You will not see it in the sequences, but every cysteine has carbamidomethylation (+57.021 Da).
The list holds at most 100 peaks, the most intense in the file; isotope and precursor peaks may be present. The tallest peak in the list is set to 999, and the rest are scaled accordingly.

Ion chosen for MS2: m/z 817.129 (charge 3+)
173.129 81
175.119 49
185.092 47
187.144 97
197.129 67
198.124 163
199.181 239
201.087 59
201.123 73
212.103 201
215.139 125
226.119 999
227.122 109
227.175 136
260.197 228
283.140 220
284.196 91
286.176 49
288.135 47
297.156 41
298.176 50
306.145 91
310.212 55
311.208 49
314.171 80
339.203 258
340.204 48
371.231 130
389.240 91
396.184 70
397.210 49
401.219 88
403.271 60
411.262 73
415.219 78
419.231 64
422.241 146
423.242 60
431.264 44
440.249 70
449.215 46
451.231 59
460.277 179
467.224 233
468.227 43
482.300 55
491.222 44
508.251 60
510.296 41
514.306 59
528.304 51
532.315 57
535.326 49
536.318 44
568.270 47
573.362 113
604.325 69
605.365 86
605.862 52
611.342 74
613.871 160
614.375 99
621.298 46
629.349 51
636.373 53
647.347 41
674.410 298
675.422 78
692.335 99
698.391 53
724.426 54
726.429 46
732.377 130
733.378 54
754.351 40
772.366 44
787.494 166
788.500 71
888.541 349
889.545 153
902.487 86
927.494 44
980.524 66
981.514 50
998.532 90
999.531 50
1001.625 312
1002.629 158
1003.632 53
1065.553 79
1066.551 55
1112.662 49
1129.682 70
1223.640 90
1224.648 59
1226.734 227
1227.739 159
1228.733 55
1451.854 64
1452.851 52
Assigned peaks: 260.197 y2+, 389.240 y3+, 460.277 y4+, 573.362 y5+, 674.410 y6+, 787.494 y7+, 888.541 y8+, 1001.625 y9+, 1129.682 y10+, 1226.734 y11+, 613.871 y11++, 1451.854 y14+, 726.429 y14++, 227.175 b2+, 284.196 b3+, 431.264 b4+, 532.315 b5+, 927.494 b9+, 998.532 b10+, 1223.640 b13+, 371.231 y3-H2O+, 1112.662 y10-NH3+, 605.365 y11-NH3++, 514.306 b5-H2O+, 698.391 b7-H2O+, 980.524 b10-H2O+, 981.514 b10-NH3+, 199.181 a2+, 403.271 a4+, 226.119 internal-APG, 283.140 internal-PNA, 286.176 internal-TLA, 288.135 internal-GFT-H2O, 297.156 internal-APQ, 306.145 internal-GFT, 314.171 internal-LAE, 339.203 internal-PQL, 415.219 internal-TLAE, 419.231 internal-LGFT, 440.249 internal-PQLT, 451.231 internal-PGAPQ, 467.224 internal-PSPNA, 508.251 internal-PNAPGA, 227.122 internal-APG isotope, 340.204 internal-PQL isotope, 468.227 internal-PSPNA isotope, 605.862 y11-NH3++ isotope, 614.375 y11++ isotope, 788.500 y7+ isotope, 889.545 y8+ isotope, 999.531 b10+ isotope, 1002.629 y9+ isotope, 1003.632 y9+ 2nd isotope, 1224.648 b13+ isotope, 1227.739 y11+ isotope, 1228.733 y11+ 2nd isotope, 1452.851 y14+ isotope
Interpretation: LLGFTPSPNAPGAPQLTITLAELK
Estimated confidence: high, 99%
Molecular formula: C113H185N27O33; Calculated monoisotopic mass: 2448.3628 Da; Cleavages seen: 16 of 23
Likely also present: TVEEALEIANDTVYGLGAGVWSR, charge 3, m/z 817.41; its peaks: 175.119 y1+, 201.123 b2+, 604.325 y5+, 732.377 y7+, 902.487 y9+, 1065.553 y10+

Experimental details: The digestion used trypsin. Measured on Q Exactive (HCD).